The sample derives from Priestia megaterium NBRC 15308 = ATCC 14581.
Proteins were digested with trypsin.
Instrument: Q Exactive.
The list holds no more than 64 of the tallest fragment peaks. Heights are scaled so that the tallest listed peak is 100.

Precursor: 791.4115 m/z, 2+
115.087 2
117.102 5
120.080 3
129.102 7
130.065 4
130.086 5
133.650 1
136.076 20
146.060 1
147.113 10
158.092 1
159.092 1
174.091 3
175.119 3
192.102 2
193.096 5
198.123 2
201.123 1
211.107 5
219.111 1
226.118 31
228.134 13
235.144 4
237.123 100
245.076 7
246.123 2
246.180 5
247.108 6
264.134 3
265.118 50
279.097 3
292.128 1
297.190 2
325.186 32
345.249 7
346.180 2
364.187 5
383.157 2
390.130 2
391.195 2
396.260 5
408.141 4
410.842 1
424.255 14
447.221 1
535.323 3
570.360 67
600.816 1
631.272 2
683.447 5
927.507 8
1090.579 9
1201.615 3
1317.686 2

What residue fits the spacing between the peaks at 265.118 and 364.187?
The distance between the peaks is 99.069, which fits the residue mass of valine (V), 99.068.

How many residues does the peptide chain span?
Peptide length = 13 residues.

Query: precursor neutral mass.
By the relation M = (m/z − 1.00728) × 2, M is 1580.808 Da.

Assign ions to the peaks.
129.102 [y1-H2O]; 130.086 [y1-NH3]; 136.076 [immonium Y]; 147.113 [y1]; 198.123 [int PQ-CO]; 226.118 [int PQ]; 228.134 [int VQ]; 237.123 [a2]; 245.076 [int DE]; 246.180 [y2]; 247.108 [b2-H2O]; 264.134 [int QY-CO]; 265.118 [b2]; 279.097 [int YD]; 292.128 [int QY]; 325.186 [int PQV]; 345.249 [y3]; 346.180 [b3-H2O]; 364.187 [b3]; 390.130 [int YDE-H2O]; 391.195 [int YVQ]; 408.141 [int YDE]; 424.255 [int PQVV]; 570.360 [y5]; 600.816 [y10-H2O++]; 683.447 [y6]; 927.507 [y8]; 1090.579 [y9]; 1201.615 [y10-NH3]

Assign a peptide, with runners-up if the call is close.
TYVQYDEIPQVVK
Estimated probability: 0.99

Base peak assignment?
m/z 237.123 is due to a2, that is, the first 2 residues (TY), charge 1+, minus CO.